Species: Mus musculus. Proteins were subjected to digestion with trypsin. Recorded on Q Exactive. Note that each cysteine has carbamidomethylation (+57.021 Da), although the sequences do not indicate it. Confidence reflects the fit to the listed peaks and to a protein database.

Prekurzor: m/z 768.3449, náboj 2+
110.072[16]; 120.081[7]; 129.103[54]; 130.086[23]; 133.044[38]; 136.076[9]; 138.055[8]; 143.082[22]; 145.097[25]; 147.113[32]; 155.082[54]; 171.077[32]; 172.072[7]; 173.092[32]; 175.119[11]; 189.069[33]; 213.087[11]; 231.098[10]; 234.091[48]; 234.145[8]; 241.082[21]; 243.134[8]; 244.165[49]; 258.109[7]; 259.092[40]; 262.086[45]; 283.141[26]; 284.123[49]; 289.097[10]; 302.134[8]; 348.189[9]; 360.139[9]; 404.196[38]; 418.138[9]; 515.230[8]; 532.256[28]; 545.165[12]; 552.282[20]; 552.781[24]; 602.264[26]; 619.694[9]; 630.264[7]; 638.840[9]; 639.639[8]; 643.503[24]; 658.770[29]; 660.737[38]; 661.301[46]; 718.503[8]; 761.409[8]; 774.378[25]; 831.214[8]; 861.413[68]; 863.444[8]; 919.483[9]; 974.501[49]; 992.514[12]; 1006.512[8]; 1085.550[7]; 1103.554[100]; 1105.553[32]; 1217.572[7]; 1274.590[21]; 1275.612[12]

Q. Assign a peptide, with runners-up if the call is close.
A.
1) CTGNELSIEQCPK, 0.99

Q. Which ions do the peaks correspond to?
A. 1103.554 y9; 861.413 y7; 129.103 y1-H2O; 244.165 y2; 974.501 y8; 234.091 a2; 661.301 y5; 262.086 b2; 404.196 y3; 133.044 a1; 147.113 y1; 532.256 y4; 774.378 y6; 552.781 y9(2+)+i; 130.086 y1-NH3; 1274.590 y11; 552.282 y9(2+); 545.165 b5-NH3; 289.097 internal-QC; 418.138 internal-EQC; 243.134 internal-EL; 515.230 y4-NH3; 1217.572 y10; 172.072 internal-GN; 258.109 internal-EQ

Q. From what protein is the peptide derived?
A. Neurotrypsin (Prss12, O08762), residues 235 to 247.